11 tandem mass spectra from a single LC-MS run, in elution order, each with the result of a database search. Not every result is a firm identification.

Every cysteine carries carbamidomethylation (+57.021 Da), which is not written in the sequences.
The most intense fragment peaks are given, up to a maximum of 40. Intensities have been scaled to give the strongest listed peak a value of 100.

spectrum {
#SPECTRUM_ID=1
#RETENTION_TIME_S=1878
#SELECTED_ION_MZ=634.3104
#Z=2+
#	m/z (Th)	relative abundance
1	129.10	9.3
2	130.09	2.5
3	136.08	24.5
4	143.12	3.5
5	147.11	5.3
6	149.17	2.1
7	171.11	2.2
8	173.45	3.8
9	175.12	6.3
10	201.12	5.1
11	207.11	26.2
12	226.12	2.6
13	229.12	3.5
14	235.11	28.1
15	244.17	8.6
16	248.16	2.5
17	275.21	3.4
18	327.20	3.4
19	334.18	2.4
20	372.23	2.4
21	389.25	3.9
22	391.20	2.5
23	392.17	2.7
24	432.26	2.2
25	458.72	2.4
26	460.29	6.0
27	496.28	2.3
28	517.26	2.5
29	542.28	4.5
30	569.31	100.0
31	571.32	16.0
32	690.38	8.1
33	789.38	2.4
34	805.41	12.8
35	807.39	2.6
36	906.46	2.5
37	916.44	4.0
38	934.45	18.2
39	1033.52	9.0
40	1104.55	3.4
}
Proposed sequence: YAVEDTEANKK
Confidence in the match: near certain
Matched intensity: 57%
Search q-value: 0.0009
Species: Fusobacterium nucleatum
Fragment assignments: 235.11 b2 | 207.11 a2 | 136.08 immonium Y | 934.45 y8 | 571.32 y5-H2O | 805.41 y7 | 129.10 y1-H2O | 1033.52 y9 | 690.38 y6 | 460.29 y4 | 147.11 y1 | 201.12 int(VE-CO) | 916.44 y8-H2O | 389.25 y3 | 229.12 int(VE) | 143.12 int(AV-CO) | 1104.55 y10 | 275.21 y2 | 130.09 y1-NH3 | 517.26 y9²⁺ | 458.72 y8-H2O²⁺ | 372.23 y3-NH3 | 334.18 b3 | 171.11 int(AV)

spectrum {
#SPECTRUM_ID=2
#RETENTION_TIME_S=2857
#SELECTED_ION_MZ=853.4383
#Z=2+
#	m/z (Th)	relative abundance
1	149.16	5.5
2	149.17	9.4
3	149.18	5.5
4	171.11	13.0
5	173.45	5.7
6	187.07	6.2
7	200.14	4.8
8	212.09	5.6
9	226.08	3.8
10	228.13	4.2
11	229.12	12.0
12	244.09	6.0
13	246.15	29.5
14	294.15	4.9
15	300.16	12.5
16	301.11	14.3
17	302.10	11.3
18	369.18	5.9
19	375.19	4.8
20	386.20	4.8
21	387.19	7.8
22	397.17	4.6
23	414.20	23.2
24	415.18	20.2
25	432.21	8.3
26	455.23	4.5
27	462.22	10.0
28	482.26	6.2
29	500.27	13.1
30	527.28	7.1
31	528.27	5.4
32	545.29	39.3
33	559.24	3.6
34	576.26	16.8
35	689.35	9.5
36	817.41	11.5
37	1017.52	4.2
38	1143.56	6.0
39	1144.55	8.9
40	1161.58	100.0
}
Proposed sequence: GSSLGALNGEEKWVEK as its M+2 isotope
Confidence in the match: toss-up
Fragment assignments: 1143.56 b12 | 455.23 b6-H2O

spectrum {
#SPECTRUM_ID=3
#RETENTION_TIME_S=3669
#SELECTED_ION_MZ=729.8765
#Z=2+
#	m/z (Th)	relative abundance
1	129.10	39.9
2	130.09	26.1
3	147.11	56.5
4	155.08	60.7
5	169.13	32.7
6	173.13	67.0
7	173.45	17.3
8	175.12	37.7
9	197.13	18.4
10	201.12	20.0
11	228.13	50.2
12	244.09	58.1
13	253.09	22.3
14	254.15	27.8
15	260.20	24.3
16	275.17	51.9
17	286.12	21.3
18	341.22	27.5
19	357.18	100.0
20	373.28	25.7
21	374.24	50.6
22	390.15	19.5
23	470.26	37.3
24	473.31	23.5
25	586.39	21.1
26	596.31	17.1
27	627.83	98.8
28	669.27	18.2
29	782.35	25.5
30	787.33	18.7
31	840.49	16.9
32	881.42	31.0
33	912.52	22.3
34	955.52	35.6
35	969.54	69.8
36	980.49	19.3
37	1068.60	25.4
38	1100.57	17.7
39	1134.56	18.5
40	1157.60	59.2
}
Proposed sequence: DHHIDIVVGPEAR as its M+1 isotope
Confidence in the match: likely
Fragment assignments: 175.12 y1 | 955.52 y9 | 1068.60 y10 | 253.09 b2 | 390.15 b3 | 840.49 y8

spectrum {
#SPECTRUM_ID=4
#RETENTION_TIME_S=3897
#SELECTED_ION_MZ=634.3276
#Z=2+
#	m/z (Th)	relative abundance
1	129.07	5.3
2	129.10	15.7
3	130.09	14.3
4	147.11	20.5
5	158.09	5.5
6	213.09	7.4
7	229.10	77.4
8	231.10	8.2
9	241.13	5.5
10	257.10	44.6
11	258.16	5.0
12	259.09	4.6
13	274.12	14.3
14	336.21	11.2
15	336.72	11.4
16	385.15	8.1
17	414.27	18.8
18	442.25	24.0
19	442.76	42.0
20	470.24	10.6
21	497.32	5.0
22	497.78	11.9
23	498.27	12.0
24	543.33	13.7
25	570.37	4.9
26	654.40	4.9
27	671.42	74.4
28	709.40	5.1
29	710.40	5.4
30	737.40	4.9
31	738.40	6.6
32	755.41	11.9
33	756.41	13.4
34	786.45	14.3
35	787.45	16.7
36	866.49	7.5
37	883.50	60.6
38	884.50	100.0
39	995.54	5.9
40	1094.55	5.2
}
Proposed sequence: CLQ(-17.03)PDTRPGIK
Confidence in the match: likely
Fragment assignments: 671.42 y6 | 883.50 y8 | 442.25 y8²⁺ | 147.11 y1 | 414.27 y4 | 129.10 y1-H2O | 130.09 y1-NH3 | 274.12 b2 | 786.45 y7 | 336.21 y6²⁺ | 470.24 int(PDTR) | 385.15 b3 | 570.37 y5

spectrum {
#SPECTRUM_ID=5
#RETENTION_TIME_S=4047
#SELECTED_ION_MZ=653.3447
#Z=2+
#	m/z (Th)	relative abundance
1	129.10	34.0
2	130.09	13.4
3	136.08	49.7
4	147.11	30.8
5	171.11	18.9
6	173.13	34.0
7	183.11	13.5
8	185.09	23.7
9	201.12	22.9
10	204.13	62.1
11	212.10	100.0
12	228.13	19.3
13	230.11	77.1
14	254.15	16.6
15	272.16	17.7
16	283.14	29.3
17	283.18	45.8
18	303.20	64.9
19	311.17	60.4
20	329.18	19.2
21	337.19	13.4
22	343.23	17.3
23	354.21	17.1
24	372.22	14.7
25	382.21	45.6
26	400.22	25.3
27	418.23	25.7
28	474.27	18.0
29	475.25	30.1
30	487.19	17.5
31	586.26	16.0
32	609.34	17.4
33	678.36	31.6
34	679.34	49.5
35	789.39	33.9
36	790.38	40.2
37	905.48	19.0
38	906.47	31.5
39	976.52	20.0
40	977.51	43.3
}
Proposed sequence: GATVAVQGFGN(+0.98)VGK
Confidence in the match: near certain
Matched intensity: 72%
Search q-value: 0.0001
Species: Fusobacterium nucleatum
Fragment assignments: 212.10 b3-H2O | 230.11 b3 | 303.20 y3 | 204.13 y2 | 311.17 b4-H2O | 679.34 y7 | 382.21 b5-H2O | 977.51 y10 | 790.38 y8-NH3 | 129.10 y1-H2O | 173.13 int(TV-CO) | 906.47 y9 | 147.11 y1 | 475.25 y5 | 418.23 y4 | 400.22 b5 | 201.12 int(TV) | 228.13 int(VQ) | 329.18 b4 | 171.11 int(VA) | 272.16 int(ATV) | 609.34 b7-H2O | 254.15 int(ATV-H2O) | 372.22 a5 | 183.11 int(TV-H2O) | 130.09 y1-NH3

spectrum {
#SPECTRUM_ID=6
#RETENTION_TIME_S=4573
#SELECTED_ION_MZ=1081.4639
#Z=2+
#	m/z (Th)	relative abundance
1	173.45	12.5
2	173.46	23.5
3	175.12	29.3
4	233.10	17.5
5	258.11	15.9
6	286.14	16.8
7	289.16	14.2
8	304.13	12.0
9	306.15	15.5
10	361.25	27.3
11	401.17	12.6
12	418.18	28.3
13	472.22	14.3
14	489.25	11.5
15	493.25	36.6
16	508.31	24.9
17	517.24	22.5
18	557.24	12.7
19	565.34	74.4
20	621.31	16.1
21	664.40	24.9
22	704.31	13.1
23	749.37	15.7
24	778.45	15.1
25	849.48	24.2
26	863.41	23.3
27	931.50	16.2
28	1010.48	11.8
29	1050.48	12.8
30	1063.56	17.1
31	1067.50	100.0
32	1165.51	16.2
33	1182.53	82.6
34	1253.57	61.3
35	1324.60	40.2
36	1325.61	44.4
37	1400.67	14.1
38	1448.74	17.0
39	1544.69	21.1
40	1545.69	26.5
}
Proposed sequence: DGLDSEGYAANGFNQEGFNR as its M+1 isotope
Confidence in the match: very likely
Matched intensity: 42%
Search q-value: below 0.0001
Species: Fusobacterium nucleatum
Fragment assignments: 1182.53 y10 | 1253.57 y11 | 1325.61 y12+i | 1324.60 y12 | 493.25 y4 | 175.12 y1 | 1545.69 y14+i | 1544.69 y14 | 286.14 b3 | 1165.51 y10-NH3 | 306.15 int(YAA) | 289.16 y2 | 1050.48 y9-H2O | 401.17 b4

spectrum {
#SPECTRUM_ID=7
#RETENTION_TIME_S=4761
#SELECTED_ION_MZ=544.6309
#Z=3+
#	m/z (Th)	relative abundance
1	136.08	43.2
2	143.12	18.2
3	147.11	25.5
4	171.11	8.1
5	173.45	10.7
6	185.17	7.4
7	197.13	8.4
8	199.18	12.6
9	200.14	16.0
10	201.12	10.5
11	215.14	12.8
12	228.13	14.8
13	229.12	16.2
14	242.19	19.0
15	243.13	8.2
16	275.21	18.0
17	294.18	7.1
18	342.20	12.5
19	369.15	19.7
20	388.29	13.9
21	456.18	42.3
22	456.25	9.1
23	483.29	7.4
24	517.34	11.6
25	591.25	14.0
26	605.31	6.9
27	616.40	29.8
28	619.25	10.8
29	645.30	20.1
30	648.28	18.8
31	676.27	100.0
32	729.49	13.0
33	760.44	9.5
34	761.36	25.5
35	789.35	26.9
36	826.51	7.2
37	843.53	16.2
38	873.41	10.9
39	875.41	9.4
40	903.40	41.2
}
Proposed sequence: RN(-17.03)DSYGLNIVELKK
Confidence in the match: likely
Fragment assignments: 676.27 b6 | 136.08 immonium Y | 456.18 b4 | 903.40 b8 | 616.40 y5 | 789.35 b7 | 147.11 y1 | 761.36 a7 | 369.15 b3 | 242.19 int(LK) | 648.28 a6 | 143.12 int(GL-CO) | 275.21 y2 | 843.53 y7 | 229.12 int(VE) | 200.14 int(LN-CO) | 228.13 int(LN) | 591.25 a5 | 388.29 y3 | 729.49 y6 | 215.14 int(EL-CO) | 342.20 int(IVE) | 517.34 y4 | 619.25 b5 | 201.12 int(VE-CO) | 875.41 a8 | 456.25 int(NIVE) | 243.13 int(EL) | 171.11 int(GL) | 826.51 y7-NH3

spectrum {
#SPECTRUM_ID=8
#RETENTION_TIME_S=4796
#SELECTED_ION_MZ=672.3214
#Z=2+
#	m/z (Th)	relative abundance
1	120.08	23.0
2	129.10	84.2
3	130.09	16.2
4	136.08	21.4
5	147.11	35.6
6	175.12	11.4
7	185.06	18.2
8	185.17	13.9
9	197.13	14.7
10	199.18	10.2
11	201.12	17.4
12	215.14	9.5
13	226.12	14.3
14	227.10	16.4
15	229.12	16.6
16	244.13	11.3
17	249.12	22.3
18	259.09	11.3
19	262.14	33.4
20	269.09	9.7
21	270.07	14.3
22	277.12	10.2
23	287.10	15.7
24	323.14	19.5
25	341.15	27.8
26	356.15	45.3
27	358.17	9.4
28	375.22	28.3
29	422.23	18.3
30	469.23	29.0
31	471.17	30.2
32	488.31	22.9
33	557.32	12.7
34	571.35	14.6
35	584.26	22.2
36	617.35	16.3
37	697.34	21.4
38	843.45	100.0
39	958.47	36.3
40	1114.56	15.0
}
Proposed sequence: NN(+0.98)GVDPEEILDK
Confidence in the match: very likely
Not ruled out: N(+0.98)NGVDPEEILDK [long shot]
Localization is not certain.
Matched intensity: 70%
Species: Fusobacterium nucleatum
Fragment assignments, taking the likeliest candidate: 843.45 y7 | 129.10 y1-H2O | 356.15 int(PEE) | 958.47 y8 | 147.11 y1 | 262.14 y2 | 471.17 int(DPEE) | 469.23 int(PEEI) | 375.22 y3 | 488.31 y4 | 697.34 int(PEEILD) | 422.23 y7²⁺ | 201.12 int(LD-CO) | 229.12 int(LD) | 227.10 int(PE) | 617.35 y5 | 130.09 y1-NH3 | 287.10 b3 | 1114.56 y10 | 270.07 b3-NH3 | 259.09 int(EE) | 244.13 y2-H2O | 269.09 b3-H2O

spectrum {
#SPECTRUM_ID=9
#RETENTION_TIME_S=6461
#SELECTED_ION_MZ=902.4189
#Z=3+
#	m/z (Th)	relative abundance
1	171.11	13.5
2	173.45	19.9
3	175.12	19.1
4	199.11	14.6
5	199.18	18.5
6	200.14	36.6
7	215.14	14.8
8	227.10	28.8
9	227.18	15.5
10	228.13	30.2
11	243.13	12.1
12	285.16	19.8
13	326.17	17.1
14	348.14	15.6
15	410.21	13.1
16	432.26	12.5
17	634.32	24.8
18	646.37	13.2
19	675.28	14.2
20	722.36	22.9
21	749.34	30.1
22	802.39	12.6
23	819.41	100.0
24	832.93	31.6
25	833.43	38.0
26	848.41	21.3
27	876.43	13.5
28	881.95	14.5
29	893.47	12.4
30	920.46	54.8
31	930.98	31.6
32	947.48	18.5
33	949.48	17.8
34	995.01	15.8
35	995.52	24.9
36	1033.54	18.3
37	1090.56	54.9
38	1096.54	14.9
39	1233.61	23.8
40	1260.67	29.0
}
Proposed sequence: FSMIYN(+0.98)TSQGQDVHFSTDLLGMGR
Confidence in the match: long shot
Not ruled out: FSMIYNTSQGQDVHFSTDLLGMGR as its M+1 isotope [long shot]; FSMIYNTSQGQ(+0.98)DVHFSTDLLGMGR [long shot]; FSMIYNTSQ(+0.98)GQDVHFSTDLLGMGR [long shot]
The extra dalton could be deamidation or an isotope peak.
Fragment assignments, taking the likeliest candidate: 1233.61 y11 | 175.12 y1 | 949.48 y9 | 348.14 b3-H2O | 1096.54 y10 | 646.37 y6

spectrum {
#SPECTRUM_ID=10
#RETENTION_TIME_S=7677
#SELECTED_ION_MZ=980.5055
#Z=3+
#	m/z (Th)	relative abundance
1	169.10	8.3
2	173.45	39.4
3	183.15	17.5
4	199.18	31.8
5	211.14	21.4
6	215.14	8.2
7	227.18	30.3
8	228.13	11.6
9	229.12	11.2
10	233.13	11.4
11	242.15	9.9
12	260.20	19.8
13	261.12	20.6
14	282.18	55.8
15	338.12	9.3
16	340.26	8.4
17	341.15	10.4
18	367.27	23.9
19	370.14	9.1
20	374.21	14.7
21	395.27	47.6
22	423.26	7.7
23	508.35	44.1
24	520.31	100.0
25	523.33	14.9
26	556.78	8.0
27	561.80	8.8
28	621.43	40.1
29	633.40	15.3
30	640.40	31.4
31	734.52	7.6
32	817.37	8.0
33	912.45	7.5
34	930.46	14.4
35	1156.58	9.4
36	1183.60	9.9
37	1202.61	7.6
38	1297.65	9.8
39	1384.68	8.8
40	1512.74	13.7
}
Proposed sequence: IISN(+0.98)GTSAGGALSALLGASGNSQDYLPYLK
Confidence in the match: likely
Fragment assignments: 520.31 y4 | 199.18 a2 | 227.18 b2 | 260.20 y2 | 633.40 y5 | 374.21 int(YLP) | 930.46 b11 | 1512.74 y14 | 1183.60 b14-H2O | 242.15 int(GAL) | 1297.65 y11 | 1384.68 y12 | 423.26 y3 | 912.45 b11-H2O

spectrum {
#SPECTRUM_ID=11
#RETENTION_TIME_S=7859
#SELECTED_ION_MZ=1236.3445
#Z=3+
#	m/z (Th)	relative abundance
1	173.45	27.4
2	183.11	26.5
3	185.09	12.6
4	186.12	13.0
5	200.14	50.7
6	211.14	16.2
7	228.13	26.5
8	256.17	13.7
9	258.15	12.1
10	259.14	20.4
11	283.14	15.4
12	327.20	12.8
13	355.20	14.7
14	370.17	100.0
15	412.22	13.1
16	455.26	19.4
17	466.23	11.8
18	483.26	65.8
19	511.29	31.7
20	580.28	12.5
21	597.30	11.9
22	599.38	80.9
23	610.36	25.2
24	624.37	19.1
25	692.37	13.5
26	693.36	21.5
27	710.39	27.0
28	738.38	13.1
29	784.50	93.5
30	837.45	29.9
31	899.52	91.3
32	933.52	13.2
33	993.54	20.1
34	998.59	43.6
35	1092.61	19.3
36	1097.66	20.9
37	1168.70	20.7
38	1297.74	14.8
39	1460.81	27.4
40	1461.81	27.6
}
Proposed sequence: QVPSGQLPSAVGVVVQNTGTAAAIYEAVVN(+0.98)GKPLIEK as its M+1 isotope
Confidence in the match: very likely
Matched intensity: 77%
Species: Fusobacterium nucleatum
Fragment assignments: 370.17 int(PSGQ) | 784.50 y7 | 899.52 y8 | 599.38 y5 | 483.26 int(PSGQL) | 200.14 a2 | 998.59 y9 | 511.29 int(PSAVGV) | 1461.81 y13+i | 1460.81 y13 | 710.39 b7 | 228.13 b2 | 693.36 b7-NH3 | 1097.66 y10 | 1168.70 y11 | 211.14 int(LP) | 1297.74 y12 | 355.20 int(PSAV) | 256.17 int(VGV) | 692.37 b7-H2O | 412.22 b4 | 186.12 int(GK) | 327.20 int(VVQ) | 185.09 int(PS) | 580.28 b6-NH3 | 258.15 y2-H2O | 597.30 b6

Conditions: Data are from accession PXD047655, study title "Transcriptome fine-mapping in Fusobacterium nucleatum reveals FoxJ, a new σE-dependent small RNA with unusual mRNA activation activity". The origin of the sample is Fusobacterium nucleatum subsp. nucleatum ATCC 23726. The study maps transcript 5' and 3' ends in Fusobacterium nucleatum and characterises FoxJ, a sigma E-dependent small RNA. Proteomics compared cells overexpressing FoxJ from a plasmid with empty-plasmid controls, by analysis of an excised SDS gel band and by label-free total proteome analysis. The sample: strain: ATCC 23726; material: cells; genome: NZ_CP028109.1. Peptides were generated by digestion with trypsin. Precursors were fragmented using HCD; instrument: Orbitrap Fusion.